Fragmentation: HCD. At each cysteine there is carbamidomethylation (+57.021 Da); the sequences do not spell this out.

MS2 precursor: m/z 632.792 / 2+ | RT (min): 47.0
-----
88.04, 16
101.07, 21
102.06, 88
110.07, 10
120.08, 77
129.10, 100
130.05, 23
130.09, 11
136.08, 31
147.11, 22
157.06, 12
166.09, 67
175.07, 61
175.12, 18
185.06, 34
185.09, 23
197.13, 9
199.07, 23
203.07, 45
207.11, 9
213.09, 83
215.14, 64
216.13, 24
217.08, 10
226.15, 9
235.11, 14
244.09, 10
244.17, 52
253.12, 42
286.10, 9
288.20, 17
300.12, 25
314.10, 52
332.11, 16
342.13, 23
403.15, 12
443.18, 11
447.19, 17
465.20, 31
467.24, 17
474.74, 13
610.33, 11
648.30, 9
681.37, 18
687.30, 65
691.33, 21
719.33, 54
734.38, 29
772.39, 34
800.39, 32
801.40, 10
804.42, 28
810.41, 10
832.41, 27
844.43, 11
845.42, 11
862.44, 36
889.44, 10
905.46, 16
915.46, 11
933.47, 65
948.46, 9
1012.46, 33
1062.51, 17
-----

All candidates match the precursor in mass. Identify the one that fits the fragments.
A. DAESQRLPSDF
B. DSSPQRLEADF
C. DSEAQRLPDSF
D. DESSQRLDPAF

Choose C, DSEAQRLPDSF. b and y ions with a match: 7 for A, 3 for B, 14 for C and 4 for D.

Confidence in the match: 99%
Peak annotations: 102.06 is immonium E, 213.09 is int PD, 120.08 is immonium F, 166.09 is y1, 687.30 is b6, 933.47 is y8, 175.07 is a2, 314.10 is b3-18, 203.07 is b2, 253.12 is y2, 862.44 is y7, 185.06 is b2-18, 772.39 is a7, 1012.46 is b9, 800.39 is b7, 465.20 is y4, 734.38 is y6, 300.12 is int PDS, 199.07 is int SE-18, 185.09 is int PD-28, 101.07 is immonium Q, 447.19 is y4-18, 467.24 is y8^2+, 1062.51 is y9, 88.04 is a1, 332.11 is b3, 235.11 is y2-18, 403.15 is b4, 915.46 is y8-18, 845.42 is y7-18 M+1, 844.43 is y7-18, 217.08 is int SE